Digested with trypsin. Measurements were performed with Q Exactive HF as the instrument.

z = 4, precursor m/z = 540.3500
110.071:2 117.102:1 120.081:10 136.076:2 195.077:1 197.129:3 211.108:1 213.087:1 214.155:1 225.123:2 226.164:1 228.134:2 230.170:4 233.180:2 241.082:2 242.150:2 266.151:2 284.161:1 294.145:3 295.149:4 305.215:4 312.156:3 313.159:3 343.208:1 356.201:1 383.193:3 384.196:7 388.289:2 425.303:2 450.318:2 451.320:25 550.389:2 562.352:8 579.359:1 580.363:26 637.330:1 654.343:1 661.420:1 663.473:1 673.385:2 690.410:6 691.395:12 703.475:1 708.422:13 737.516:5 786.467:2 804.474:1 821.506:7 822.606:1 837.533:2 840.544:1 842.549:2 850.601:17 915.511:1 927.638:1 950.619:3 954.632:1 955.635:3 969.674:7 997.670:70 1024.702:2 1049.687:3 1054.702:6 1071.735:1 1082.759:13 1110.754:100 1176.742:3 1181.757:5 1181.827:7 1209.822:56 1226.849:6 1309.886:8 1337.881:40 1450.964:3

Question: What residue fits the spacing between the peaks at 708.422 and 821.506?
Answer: The two peaks differ by 113.084; this matches leucine or isoleucine (L/I), residue mass 113.084.

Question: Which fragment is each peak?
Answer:
- y1 +K[TMTpro], 451.32
- y1 2+, 226.16
- y2 +E, 580.36
- y3 +Q, 708.42
- y4 +L, 821.51
- b1 +[TMTpro]-K[TMTpro], 737.52
- b2 +L, 850.60
- b3 +F, 997.67
- b4 +L, 1110.75
- b5 +V, 1209.82
- b6 +Q, 1337.88
- b7 +L, 1450.96
- y2-H2O, 562.35
- y3-H2O, 690.41
- y3-NH3, 691.40
- y4-NH3, 804.47
- a2, 822.61
- a3, 969.67
- a4, 1082.76
- a5, 1181.83
- a6, 1309.89
- internal-QL-CO, 214.16
- internal-VQ, 228.13
- internal-QL, 242.15
- immonium F, 120.08
- whole tag, 305.22

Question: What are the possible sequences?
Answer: [TMTpro]-K[TMTpro]LFLVQLQEK[TMTpro]
Posterior probability: 99%
Not ruled out: none

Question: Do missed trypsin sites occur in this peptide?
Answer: 1 altogether: after K1.